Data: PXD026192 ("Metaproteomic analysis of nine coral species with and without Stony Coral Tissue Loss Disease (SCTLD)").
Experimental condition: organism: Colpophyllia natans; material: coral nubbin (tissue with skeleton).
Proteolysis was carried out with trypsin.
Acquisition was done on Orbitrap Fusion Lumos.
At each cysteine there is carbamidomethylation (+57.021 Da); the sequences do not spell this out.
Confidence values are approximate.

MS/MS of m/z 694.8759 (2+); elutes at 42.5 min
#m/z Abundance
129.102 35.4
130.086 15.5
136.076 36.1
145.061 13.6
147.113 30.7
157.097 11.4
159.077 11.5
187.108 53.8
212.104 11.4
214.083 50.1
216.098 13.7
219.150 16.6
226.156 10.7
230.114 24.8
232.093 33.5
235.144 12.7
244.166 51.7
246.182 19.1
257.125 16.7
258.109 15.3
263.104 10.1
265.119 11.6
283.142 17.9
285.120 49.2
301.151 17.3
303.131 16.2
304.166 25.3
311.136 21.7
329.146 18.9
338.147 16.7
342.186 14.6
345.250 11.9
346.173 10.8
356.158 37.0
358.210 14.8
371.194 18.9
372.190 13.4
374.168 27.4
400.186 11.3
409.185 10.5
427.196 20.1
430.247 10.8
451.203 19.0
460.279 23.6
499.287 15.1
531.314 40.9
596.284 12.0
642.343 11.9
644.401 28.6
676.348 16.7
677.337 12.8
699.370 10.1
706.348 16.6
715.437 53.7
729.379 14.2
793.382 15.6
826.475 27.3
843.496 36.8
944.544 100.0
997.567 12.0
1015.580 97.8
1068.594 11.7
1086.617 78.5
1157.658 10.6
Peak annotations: no ion series assigned
Match: no reliable match
Measured neutral mass: 1387.737 Da